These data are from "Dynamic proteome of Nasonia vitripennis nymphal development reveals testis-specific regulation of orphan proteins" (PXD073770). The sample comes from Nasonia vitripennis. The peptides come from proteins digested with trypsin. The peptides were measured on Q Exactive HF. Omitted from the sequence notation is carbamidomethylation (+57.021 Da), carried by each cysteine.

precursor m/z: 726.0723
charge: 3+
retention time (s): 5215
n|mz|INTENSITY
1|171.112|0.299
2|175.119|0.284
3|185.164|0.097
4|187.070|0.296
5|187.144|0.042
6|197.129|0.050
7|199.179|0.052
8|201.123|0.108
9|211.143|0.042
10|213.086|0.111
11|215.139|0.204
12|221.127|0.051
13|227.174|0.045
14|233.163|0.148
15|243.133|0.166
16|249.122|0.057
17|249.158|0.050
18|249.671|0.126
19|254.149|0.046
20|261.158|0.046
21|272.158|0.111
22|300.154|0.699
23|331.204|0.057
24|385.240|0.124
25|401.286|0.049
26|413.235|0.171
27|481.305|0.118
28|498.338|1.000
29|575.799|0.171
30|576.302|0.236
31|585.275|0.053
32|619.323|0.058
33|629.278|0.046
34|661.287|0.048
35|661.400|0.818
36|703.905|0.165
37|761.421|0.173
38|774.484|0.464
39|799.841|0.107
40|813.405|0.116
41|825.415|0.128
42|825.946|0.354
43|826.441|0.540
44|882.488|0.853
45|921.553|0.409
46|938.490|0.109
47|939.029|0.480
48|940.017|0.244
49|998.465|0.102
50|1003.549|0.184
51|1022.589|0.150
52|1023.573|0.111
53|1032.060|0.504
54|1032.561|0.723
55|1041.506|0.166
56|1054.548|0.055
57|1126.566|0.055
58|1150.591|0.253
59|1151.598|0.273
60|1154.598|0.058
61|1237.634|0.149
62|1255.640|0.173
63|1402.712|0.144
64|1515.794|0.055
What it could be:
* LGEILEDRDLTFLYPLLR: firm, 99%
PTMs: none | Elemental formula: C101H162N24O29 | Bond coverage: 15 of 17 | Order not fixed by the main ion series: R8-D9
Matched peaks:
* 175.12 = y1
* 401.29 = y3
* 498.34 = y4
* 249.67 = y4^2+
* 661.40 = y5
* 331.20 = y5^2+
* 774.48 = y6
* 921.55 = y7
* 1022.59 = y8
* 703.91 = y11^2+
* 761.42 = y12^2+
* 825.95 = y13^2+
* 882.49 = y14^2+
* 939.03 = y15^2+
* 1003.55 = y16^2+
* 1032.06 = y17^2+
* 171.11 = b2
* 300.15 = b3
* 413.24 = b4
* 1041.51 = b9
* 1154.60 = b10
* 1255.64 = b11
* 1402.71 = b12
* 1515.79 = b13
* 481.31 = y4-NH3
* 1237.63 = b11-H2O
* 619.32 = b11-H2O^2+
* 272.16 = a3
* 385.24 = a4
* 187.07 = internal GE
* 187.14 = internal LT-CO
* 197.13 = internal LT-H2O
* 199.18 = internal IL-CO
* 211.14 = internal PL
* 215.14 = internal LT
* 221.13 = internal TF-CO
* 227.17 = internal IL
* 233.16 = internal FL-CO
* 243.13 = internal EI
* 249.12 = internal TF
* 261.16 = internal FL
* 826.44 = y13^2+ M+1
* 1032.56 = y17^2+ M+1